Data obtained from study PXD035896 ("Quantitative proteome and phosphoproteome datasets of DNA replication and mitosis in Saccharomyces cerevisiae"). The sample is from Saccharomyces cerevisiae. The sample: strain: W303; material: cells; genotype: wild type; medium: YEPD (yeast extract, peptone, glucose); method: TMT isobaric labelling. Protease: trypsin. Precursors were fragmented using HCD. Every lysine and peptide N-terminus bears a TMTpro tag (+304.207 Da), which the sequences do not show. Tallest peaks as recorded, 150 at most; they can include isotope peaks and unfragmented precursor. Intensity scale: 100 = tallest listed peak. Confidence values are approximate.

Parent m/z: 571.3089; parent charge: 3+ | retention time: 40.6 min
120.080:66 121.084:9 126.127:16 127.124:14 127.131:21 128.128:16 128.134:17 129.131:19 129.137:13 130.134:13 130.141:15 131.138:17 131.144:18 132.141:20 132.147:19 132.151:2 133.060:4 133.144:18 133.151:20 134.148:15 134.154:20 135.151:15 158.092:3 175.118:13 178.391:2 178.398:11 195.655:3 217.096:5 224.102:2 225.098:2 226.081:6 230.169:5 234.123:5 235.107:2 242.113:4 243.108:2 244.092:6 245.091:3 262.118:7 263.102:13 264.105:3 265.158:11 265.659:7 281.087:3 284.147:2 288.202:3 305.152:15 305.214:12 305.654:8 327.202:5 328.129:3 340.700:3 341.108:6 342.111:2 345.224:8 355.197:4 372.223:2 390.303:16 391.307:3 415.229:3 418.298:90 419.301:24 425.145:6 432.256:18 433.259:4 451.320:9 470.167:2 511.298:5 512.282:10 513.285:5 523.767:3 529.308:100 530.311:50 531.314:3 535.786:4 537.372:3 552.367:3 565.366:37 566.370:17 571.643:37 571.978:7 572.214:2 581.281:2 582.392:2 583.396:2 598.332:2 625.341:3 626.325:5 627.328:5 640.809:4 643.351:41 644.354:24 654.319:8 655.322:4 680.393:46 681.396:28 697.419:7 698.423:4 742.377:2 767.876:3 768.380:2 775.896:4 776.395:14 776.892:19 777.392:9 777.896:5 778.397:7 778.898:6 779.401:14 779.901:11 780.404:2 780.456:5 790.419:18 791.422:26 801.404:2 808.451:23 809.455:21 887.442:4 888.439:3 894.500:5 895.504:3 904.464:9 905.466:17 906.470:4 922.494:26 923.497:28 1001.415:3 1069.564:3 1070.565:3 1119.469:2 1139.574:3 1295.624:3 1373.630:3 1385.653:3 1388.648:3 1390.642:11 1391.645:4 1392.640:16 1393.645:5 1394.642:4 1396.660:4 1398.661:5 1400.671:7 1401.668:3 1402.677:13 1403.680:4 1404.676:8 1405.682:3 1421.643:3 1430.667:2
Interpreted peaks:
imm(F) 120.08
imm(F) 13C 121.08
tag reporter 126.13
tag reporter 127.12
tag reporter 127.13
tag reporter 128.13
tag reporter 128.13
tag reporter 129.13
tag reporter 129.14
tag reporter 130.13
tag reporter 130.14
tag reporter 131.14
tag reporter 131.14
tag reporter 132.14
tag reporter 132.15
tag reporter 132.15
tag reporter 133.14
tag reporter 133.15
tag reporter 134.15
tag reporter 134.15
tag reporter 135.15
y(1)-NH3 158.09
y(1) 175.12
int. PSG-H2O 224.10
int. NF-CO 234.12
int. FD-CO 235.11
int. PSG 242.11
int. QN 243.11
int. DQ 244.09
int. NF 262.12
int. FD 263.10
int. FD 13C 264.11
y(5) 2+ 265.16
y(5) 2+ 13C 265.66
y(2) 288.20
intact tag 305.21
y(3) 345.22
int. PSGI 355.20
a(1) 390.30
a(1) 13C 391.31
y(4)-NH3 415.23
b(1) 418.30
b(1) 13C 419.30
y(4) 432.26
y(4) 13C 433.26
y(5)-H2O 511.30
y(5)-NH3 512.28
y(5)-NH3 13C 513.29
y(5) 529.31
y(5) 13C 530.31
y(5) 13C2 531.31
a(2) 537.37
b(2) 565.37
b(2) 13C 566.37
y(6)-H2O 625.34
y(6)-NH3 626.33
y(6) 643.35
y(6) 13C 644.35
b(3) 680.39
b(3) 13C 681.40
a(4) 780.46
y(7) 790.42
b(4)-NH3 791.42
b(4) 808.45
b(4) 13C 809.46
y(8)-NH3 887.44
y(8)-NH3 13C 888.44
a(5) 894.50
a(5) 13C 895.50
y(8) 904.46
b(5)-NH3 905.47
b(5)-NH3 13C 906.47
b(5) 922.49
b(5) 13C 923.50
b(6) 1069.56
b(6) 13C 1070.57
ID: IFDQNFNPSGIR
Chance of being right: 99%
Mods: only the fixed ones
Elemental formula: C71[13C]7H119N19[15N]2O22
Bond coverage: 11 of 11
Organism: Saccharomyces cerevisiae